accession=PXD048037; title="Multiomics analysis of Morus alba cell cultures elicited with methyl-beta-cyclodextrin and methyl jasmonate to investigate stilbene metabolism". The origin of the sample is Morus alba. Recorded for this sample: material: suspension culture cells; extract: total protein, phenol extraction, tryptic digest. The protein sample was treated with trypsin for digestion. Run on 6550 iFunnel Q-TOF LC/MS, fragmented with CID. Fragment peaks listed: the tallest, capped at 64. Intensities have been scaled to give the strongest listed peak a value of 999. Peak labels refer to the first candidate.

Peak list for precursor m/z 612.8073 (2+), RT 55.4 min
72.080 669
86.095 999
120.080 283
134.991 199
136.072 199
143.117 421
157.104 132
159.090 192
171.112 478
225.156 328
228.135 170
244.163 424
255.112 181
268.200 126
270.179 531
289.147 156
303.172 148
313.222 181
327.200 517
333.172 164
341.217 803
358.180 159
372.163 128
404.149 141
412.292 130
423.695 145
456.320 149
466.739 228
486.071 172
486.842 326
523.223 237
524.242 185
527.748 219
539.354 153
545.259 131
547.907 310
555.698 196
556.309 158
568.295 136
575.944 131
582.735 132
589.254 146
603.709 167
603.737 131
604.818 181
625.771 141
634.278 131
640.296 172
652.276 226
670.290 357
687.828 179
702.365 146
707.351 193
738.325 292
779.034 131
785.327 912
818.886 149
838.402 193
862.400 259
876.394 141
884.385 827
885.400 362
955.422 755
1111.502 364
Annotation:
- y5, 523.223
- y6 +F, 670.290
- y7 +D, 785.327
- y8 +V, 884.385
- y9 +A, 955.422
- y10^2 +V, 527.748
- y11 +G, 1111.502
- b2 +IG, 171.112
- b3 +V, 270.179
- b4 +A, 341.217
- y6-H2O, 652.276
- a2, 143.117
- a4, 313.222
- internal-GVAV, 327.200
- imm(V), 72.080
- imm(L/I), 86.095
- imm(F), 120.080
Interpretation: IGVAVDFSACSR, very strong
Mods: none
Monoisotopic mass: 1223.5969 Da
Error: +2.6 ppm
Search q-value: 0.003